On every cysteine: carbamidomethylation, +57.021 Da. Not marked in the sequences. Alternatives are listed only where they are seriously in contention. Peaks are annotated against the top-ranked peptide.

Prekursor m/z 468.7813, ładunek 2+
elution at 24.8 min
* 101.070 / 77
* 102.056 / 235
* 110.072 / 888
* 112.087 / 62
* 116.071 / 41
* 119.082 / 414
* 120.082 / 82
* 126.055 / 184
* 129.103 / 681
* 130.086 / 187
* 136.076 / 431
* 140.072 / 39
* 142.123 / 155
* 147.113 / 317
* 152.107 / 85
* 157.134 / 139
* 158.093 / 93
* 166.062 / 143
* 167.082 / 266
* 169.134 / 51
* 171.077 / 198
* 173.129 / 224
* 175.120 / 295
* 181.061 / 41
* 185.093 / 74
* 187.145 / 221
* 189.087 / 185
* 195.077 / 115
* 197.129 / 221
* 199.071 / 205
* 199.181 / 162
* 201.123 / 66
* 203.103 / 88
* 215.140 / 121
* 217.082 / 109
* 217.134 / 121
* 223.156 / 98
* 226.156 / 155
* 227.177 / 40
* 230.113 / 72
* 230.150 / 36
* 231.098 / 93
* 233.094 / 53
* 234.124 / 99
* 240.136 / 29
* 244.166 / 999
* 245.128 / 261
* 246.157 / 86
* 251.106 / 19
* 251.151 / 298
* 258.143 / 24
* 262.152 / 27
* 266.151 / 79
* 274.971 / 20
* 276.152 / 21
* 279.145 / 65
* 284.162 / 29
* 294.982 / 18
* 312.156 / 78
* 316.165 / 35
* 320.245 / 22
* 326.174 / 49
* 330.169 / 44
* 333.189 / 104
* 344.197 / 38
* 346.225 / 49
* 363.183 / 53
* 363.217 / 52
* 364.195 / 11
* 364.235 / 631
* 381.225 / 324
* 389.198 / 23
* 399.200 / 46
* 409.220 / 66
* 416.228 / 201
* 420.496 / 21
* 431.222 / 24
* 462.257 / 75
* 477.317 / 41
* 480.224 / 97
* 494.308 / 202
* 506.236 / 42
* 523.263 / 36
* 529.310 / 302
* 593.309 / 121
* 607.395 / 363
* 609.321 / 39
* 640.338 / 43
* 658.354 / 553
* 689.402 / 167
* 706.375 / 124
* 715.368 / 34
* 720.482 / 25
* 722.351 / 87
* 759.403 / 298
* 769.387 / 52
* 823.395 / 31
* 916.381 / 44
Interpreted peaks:
147.113 y1
244.166 y2
381.225 y3
494.308 y4
607.395 y5
720.482 y6
217.082 b2
330.169 b3
129.103 y1-H2O
130.086 y1-NH3
226.156 y2-H2O
363.217 y3-H2O
364.195 y3-NH3
199.071 b2-H2O
312.156 b3-H2O
102.056 a1
189.087 a2
364.235 internal-IIH
477.317 internal-IIIH
110.072 immonium H
ID: ESIIIHPK (high)
Modifications: none | Chemical formula: C43H73N11O12 | Precursor mass error: +4.3 ppm | Bonds covered: 6 of 7 | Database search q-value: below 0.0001 | From protein: Selenium-dependent molybdenum hydroxylase 1 (HMPREF9195_00863, A0AA87NTT9) | Neutral mass: 935.548 Da | Order not shown by the fragments: E1-S2

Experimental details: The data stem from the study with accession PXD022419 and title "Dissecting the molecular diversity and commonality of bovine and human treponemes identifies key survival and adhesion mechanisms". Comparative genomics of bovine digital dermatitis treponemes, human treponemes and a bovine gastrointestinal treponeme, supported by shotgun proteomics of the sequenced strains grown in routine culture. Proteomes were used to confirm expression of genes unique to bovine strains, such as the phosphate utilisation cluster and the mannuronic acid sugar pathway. Sample conditions: material: cell pellet. Protease used: trypsin. Mass spectrometer used: Q Exactive.